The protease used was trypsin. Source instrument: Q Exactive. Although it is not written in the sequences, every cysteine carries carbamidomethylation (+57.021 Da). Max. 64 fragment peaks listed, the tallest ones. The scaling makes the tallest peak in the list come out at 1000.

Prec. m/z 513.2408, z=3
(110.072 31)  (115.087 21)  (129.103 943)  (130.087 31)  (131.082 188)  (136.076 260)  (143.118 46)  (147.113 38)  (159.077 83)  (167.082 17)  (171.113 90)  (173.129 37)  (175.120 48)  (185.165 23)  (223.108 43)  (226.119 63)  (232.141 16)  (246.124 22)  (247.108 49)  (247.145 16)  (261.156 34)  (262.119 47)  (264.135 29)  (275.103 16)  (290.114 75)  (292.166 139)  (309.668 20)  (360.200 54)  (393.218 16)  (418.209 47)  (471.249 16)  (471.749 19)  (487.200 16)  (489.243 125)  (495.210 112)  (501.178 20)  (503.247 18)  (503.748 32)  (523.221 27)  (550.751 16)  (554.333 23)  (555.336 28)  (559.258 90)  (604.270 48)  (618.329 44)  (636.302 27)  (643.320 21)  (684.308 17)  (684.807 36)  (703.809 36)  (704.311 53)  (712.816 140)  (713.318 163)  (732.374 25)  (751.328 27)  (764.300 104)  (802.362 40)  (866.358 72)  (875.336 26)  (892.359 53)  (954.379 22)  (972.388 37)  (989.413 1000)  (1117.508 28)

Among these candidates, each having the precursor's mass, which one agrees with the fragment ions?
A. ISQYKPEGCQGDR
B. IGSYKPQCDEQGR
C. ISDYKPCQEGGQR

B

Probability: 99%
Assigned peaks: 175.120 (y1); 232.141 (y2); 360.200 (y3); 489.243 (y4); 604.270 (y5); 764.300 (y6); 892.359 (y7); 989.413 (y8); 495.210 (y8^2); 1117.508 (y9); 559.258 (y9^2); 684.308 (y11^2); 712.816 (y12^2); 171.113 (b2); 875.336 (y7-17); 972.388 (y8-17); 703.809 (y12-18^2); 143.118 (a2); 226.119 (int(PQ)); 292.166 (int(YK)); 501.178 (int(PQCD)); 136.076 (imm(Y)); 704.311 (y12-18^2+i); 713.318 (y12^2+i)
Probable co-eluting peptide: SADDLM[Oxidation]DNK/2 at m/z 512.72, with 147.113 (y1); 159.077 (b2); 261.156 (y2); 523.221 (y4); 636.302 (y5); 751.328 (y6); 866.358 (y7)